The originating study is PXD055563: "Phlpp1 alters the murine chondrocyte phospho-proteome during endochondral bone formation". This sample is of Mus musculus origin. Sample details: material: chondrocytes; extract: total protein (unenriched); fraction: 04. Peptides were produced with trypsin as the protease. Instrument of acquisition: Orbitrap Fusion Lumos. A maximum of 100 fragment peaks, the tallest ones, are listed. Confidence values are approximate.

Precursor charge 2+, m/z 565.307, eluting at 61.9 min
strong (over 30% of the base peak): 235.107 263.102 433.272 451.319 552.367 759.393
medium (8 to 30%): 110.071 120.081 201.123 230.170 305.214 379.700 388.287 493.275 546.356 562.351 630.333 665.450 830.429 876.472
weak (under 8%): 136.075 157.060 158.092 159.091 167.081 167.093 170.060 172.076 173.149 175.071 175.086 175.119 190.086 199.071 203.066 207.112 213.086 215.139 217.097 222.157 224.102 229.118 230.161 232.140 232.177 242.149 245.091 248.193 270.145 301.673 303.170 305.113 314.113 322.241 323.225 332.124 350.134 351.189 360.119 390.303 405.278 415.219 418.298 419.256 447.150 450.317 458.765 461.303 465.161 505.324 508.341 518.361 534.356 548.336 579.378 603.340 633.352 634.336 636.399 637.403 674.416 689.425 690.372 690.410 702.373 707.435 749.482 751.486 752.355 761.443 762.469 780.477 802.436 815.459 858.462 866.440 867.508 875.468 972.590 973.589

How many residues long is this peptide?
It contains 7 residues.

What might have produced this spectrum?
DFSDITK[TMTpro], almost certain

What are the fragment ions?
120.081 = imm. F, 175.071 = internal SD-CO, 201.123 = internal DI-CO, 203.066 = internal SD, 215.139 = internal IT, 229.118 = internal DI, 235.107 = a2, 245.091 = b2-H2O, 263.102 = b2, 305.214 = intact tag, 332.124 = b3-H2O, 350.134 = b3, 447.150 = b4-H2O, 451.319 = y1, 465.161 = b4, 534.356 = y2-H2O, 552.367 = y2, 665.450 = y3, 762.469 = y4-H2O, 780.477 = y4, 867.508 = y5

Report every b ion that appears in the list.
b2, b3 and b4.

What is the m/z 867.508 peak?
m/z 867.508 is labelled y5, which refers to the last 5 residues (SDITK), charge 1+.

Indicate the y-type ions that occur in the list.
y1, y2, y3, y4 and y5.

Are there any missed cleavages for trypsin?
None.